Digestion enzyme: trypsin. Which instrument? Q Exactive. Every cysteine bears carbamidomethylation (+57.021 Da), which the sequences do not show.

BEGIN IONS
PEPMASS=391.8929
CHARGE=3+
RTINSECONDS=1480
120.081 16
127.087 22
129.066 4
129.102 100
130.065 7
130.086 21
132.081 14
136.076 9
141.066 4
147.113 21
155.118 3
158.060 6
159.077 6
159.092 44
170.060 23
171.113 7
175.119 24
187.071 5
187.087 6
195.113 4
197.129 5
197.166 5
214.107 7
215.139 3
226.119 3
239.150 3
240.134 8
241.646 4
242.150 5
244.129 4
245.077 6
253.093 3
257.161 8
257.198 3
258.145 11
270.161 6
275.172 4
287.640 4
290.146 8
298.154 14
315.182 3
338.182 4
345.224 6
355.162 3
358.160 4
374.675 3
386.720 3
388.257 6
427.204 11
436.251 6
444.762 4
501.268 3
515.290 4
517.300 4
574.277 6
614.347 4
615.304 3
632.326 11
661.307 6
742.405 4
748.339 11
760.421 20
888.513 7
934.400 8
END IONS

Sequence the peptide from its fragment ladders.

The precursor's neutral mass is 1172.657 Da, given m/z 391.8929 and charge 3+.

y-ion ladder, read starting at the C-terminus, from H2O plus a proton (19.018):
y1 147.113: +128.095 = K
y2 275.172: +128.059 = Q
y3 388.257: +113.085 = L/I
y4 517.300: +129.043 = E
y5 632.326: +115.026 = D
y6 760.421: +128.095 = K
y7 888.513: +128.092 = K
Delta (MH+ - last y): 285.15 = possibly E + R, or V + W (order not shown)

These singly charged ions give only part of the sequence: <gap 285.15>KKDELQK. L stands for leucine or isoleucine, which have the same mass.

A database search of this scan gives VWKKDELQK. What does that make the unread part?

The gap of 285.15 is VW, calculated 285.148.
Whole peptide: calculated 1172.655 Da, measured 1172.657.

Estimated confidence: 98%
Marked peaks: 129.10 = y1-H2O; 130.09 = y1-NH3; 147.11 = y1; 159.09 = imm. W; 257.16 = y2-H2O; 258.15 = y2-NH3; 275.17 = y2; 358.16 = int(DEL); 388.26 = y3; 436.25 = y7-NH3^2+; 444.76 = y7^2+; 501.27 = int(KKDE); 517.30 = y4; 615.30 = y5-NH3; 632.33 = y5; 742.41 = y6-H2O; 760.42 = y6; 888.51 = y7